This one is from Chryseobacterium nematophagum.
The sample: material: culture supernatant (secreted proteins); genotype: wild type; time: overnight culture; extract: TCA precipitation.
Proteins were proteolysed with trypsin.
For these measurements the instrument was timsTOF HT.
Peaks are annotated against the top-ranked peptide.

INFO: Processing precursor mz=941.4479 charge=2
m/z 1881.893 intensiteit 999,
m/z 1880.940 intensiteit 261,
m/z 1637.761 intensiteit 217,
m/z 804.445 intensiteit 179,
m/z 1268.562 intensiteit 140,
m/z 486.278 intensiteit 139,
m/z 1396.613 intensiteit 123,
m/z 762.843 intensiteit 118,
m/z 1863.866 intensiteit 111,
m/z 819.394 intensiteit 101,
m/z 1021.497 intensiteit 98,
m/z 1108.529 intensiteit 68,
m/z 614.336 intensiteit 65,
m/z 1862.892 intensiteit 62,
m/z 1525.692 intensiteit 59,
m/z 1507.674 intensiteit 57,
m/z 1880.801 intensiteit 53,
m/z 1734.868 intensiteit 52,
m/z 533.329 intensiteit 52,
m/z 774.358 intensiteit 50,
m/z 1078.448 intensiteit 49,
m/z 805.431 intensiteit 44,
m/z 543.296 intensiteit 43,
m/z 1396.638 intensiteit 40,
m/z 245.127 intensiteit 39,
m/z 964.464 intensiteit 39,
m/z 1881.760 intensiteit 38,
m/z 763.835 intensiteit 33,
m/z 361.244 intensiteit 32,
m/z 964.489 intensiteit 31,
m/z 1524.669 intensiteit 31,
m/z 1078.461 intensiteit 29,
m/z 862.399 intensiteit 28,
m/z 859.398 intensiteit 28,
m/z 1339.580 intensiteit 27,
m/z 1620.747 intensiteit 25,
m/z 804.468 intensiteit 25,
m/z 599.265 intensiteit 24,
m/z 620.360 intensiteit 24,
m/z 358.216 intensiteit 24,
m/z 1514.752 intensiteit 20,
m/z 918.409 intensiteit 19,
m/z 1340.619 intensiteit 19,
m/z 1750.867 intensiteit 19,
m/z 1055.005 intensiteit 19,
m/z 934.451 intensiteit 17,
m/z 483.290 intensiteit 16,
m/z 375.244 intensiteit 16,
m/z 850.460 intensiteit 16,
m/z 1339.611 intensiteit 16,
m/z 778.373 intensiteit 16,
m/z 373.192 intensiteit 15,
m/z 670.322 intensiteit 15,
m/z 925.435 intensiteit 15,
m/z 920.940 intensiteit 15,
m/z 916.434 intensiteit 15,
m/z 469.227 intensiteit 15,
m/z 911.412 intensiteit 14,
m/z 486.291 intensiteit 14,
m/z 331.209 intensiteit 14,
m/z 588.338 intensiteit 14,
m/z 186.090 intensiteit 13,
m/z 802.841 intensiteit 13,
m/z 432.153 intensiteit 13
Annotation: 361.24: y3 +TLK, 533.33: y5 +TA, 620.36: y6 +S, 804.45: y8 +PS, 964.49: y9 +C[+57.0215], 1021.50: y10 +G, 1108.53: y11 +S, 1268.56: y12 +C[+57.0215], 1339.61: y13 +A, 1396.61: y14 +G, 1524.67: y15 +Q, 762.84: y15^2, 1637.76: y16 +L, 819.39: y16^2, 1750.87: y17 +L, 358.22: b3 +MLL, 486.28: b4 +Q, 543.30: b5 +G, 614.34: b6 +A, 774.36: b7 +C[+57.0215], 918.41: b9 +SG, 1078.45: b10 +C[+57.0215], 1620.75: y16-NH3, 1881.89: precursor, 432.15: internal C[+57.0215]PSS, 1340.62: y13 13C
Proposed sequence: MLLQGAC[+57.0215]SGC[+57.0215]PSSTATLK (prob. 99%)
Mods: carbamidomethylation on C7 and carbamidomethylation on C10
Elemental formula: C76H132N22O27S3
Calculated monoisotopic mass: 1880.8794 Da
Precursor error: +1.0 ppm
Matched intensity: 67%
Bonds covered: 13 of 17
From protein: NifU family protein (D1631_16100, A0A3M7L5M2)
Organism: Chryseobacterium nematophagum
Measured neutral mass: 1880.881 Da